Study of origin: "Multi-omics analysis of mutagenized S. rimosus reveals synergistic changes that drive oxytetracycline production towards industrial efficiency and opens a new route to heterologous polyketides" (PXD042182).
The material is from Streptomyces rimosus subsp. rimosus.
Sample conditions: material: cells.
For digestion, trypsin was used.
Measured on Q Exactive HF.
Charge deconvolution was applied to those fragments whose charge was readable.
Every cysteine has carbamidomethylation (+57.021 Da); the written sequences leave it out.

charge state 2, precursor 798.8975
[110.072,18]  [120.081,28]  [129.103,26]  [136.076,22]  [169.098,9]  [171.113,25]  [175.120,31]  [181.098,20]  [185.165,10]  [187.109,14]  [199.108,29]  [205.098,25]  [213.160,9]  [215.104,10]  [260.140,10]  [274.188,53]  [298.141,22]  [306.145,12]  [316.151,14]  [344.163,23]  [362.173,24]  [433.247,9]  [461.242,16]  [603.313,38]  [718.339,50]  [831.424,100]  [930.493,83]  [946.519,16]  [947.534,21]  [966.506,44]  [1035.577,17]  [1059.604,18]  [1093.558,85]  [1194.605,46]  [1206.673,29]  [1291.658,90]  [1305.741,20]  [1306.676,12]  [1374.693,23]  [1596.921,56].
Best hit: FGTPTYVLDEAEVR
ID confidence: confident, 99%
Chemical formula: C72H109N17O24
Theoretical neutral mass: 1595.7831 Da
Error: -1.7 ppm
Intensity explained: 70%
Bonds covered: 10 of 13
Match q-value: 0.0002
Annotated peaks:
immonium F 120.081
immonium Y 136.076
internal TP-CO 171.113
y1 175.120
internal TP-H2O 181.098
internal VL-CO 185.165
internal TP 199.108
b2 205.098
internal VL 213.160
y2 274.188
b3 306.145
internal PTY-H2O 344.163
internal PTY 362.173
internal PTYV 461.242
y5 603.313
y6 718.339
y7 831.424
y8 930.493
y9 1093.558
y10 1194.605
y11 1291.658
y12-H2O 1374.693